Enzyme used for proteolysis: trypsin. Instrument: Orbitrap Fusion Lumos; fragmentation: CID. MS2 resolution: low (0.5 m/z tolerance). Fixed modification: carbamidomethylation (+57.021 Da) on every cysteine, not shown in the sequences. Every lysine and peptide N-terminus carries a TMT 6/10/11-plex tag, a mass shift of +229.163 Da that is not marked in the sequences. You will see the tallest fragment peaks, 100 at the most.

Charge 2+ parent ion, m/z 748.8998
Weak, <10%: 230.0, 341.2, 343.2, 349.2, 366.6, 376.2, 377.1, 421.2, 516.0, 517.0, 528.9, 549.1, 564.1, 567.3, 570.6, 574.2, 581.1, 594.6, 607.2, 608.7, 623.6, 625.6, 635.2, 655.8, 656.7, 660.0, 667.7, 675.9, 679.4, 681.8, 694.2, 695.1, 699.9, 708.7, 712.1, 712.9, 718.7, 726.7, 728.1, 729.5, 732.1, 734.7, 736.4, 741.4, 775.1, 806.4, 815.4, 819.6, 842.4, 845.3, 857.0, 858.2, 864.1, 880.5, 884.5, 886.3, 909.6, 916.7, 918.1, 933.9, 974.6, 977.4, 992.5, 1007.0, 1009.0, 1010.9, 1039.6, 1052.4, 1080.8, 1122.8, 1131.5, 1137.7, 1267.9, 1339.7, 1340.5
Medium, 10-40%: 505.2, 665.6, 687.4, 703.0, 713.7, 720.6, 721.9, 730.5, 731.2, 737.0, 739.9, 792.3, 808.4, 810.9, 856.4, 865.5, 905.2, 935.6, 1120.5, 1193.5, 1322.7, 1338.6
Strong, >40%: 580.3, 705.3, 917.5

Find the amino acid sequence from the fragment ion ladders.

For the precursor at m/z 748.8998 in charge state 2+, the neutral mass is 1495.785 Da.

y ions read from the C-terminal end; the starting point is water plus a proton (19.018):
y 580.3: +561.3 = a stretch of undetermined residues
y 695.1: +114.8 = D
y 792.3: +97.2 = P
y 905.2: +112.9 = L/I
y 992.5: +87.3 = S
y 1120.5: +128.0 = Q
How far from the last y ion to MH+? 376.3 = F with the terminal +229.16

b ions, from the N-terminus, starting at a proton (1.007):
b1 377.1: +376.1 = F with the terminal +229.16
b2 505.2: +128.1 = Q
b4 705.3: +200.1 = possibly A + E, or L/I + S, or T + V
b6 917.5: +212.2 = possibly D + P, or L/I + V
b8 1193.5: +276.0 = possibly E + F, or E + M(+15.99), or L/I + Y
b9 1322.7: +129.2 = E
End of the b ladder to MH+ - H2O: 156.1 = R

These singly charged ions give only part of the sequence: FQSLPD[276.0]ER. L = Leu or Ile.

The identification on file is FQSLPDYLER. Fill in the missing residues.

Gap 276.0 -> YL (276.147)
The peptide's calculated mass is 1495.787 Da.

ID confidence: almost certain
Fragment ions: 349.2 is a1, 377.1 is b1, 505.2 is b2, 574.2 is b3-H2O, 580.3 is y4, 687.4 is b4-H2O, 695.1 is y5, 705.3 is b4, 739.9 is precursor-H2O++, 792.3 is y6, 905.2 is y7, 917.5 is b6, 992.5 is y8, 1120.5 is y9, 1193.5 is b8, 1322.7 is b9